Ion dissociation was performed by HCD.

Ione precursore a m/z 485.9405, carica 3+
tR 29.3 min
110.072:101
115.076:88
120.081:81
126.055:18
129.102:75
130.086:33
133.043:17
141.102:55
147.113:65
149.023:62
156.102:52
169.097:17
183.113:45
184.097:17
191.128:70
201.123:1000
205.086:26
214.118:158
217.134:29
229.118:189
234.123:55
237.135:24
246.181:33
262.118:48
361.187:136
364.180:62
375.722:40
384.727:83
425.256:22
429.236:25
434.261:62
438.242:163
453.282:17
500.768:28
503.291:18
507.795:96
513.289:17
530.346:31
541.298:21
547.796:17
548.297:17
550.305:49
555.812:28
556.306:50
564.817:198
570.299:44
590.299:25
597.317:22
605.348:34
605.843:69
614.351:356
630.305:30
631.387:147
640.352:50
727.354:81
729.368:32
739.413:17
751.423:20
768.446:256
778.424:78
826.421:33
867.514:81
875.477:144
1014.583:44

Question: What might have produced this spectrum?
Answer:
1) DIVNFVHTNLRK: near certain, 99%

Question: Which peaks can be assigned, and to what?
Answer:
ion	m/z
y1 +K	147.113
y5	631.387
y6 +H	768.446
y6++	384.727
y7 +V	867.514
y7++	434.261
y8 +F	1014.583
y8++	507.795
y9++ +N	564.817
y10++ +V	614.351
b2 +DI	229.118
y1-H2O	129.102
y1-NH3	130.086
y6-NH3	751.423
y6-H2O++	375.722
y7-H2O++	425.256
y9-H2O++	555.812
y9-NH3++	556.306
y10-H2O++	605.348
y10-NH3++	605.843
a2	201.123
internal-VN	214.118
internal-NF-CO	234.123
internal-VH	237.135
internal-NF	262.118
internal-VNF	361.187
imm(H)	110.072
imm(F)	120.081